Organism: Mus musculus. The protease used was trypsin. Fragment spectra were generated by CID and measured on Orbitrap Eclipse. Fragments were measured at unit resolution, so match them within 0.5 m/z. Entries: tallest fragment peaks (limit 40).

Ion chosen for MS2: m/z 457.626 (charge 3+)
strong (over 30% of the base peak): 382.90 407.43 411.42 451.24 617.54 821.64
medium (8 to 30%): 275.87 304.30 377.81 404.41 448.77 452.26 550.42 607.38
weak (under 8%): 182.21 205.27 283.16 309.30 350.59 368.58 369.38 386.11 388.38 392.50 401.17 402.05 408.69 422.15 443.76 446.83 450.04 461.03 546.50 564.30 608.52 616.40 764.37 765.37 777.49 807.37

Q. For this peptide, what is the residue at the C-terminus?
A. K (lysine).

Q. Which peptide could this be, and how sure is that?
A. (tmtpro)-AGLAFGVK(tmtpro)
Conf.: confident, 98%

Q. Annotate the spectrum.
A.
y2++: 275.87
y3++: 304.30
b4++: 309.30
y4++: 377.81
b5++: 382.90
y5-H2O++: 404.41
b6++: 411.42
y1: 451.24
y1 13C: 452.26
b3: 546.50
y2: 550.42
y3: 607.38
y3 13C: 608.52
b4: 617.54
b5: 764.37
b6: 821.64

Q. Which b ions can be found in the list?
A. b3, b4, b5 and b6.